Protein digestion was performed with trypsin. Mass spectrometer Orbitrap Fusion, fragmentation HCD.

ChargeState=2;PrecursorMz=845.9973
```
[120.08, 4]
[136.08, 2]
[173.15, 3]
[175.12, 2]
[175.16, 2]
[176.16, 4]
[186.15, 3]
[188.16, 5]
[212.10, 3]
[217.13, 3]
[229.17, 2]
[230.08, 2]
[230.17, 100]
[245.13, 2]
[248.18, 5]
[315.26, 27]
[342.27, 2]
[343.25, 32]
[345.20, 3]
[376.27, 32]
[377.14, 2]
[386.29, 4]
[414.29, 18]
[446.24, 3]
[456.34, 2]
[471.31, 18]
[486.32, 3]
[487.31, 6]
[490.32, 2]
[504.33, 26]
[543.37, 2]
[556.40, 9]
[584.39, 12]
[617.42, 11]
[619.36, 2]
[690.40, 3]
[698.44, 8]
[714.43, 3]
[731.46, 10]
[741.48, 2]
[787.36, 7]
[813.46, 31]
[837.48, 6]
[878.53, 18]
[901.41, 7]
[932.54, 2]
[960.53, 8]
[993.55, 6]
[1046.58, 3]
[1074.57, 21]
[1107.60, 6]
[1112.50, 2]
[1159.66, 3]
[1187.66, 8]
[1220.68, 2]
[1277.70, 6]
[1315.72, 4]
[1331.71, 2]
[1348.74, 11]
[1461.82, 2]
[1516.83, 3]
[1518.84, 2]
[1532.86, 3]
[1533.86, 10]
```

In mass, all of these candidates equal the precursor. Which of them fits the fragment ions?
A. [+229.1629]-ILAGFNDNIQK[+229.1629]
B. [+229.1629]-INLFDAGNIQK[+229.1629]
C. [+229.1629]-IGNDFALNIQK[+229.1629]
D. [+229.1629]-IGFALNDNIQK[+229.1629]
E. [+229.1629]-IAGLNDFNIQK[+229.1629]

E fits best. Series b and y, matched ions: 13 for A, 10 for B, 10 for C, 10 for D and 20 for E.

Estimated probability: 99%
Peak annotations: {"230.17": "intact tag", "376.27": "y1", "343.25": "b1", "813.46": "b6", "315.26": "a1", "504.33": "y2", "1074.57": "b8", "471.31": "b3", "414.29": "b2", "878.53": "y5", "584.39": "b4", "617.42": "y3", "1348.74": "y10", "731.46": "y4", "556.40": "a4", "698.44": "b5", "1187.66": "b9", "960.53": "b7", "1277.70": "y9", "1107.60": "y7", "837.48": "prec-NH3++", "487.31": "y2-NH3", "993.55": "y6", "1315.72": "b10", "120.08": "imm F", "386.29": "a2", "1046.58": "a8", "714.43": "y4-NH3", "486.32": "y2-H2O", "1159.66": "a9", "1220.68": "y8", "1331.71": "y10-NH3", "932.54": "a7", "377.14": "internal-NDF", "230.08": "internal-ND"}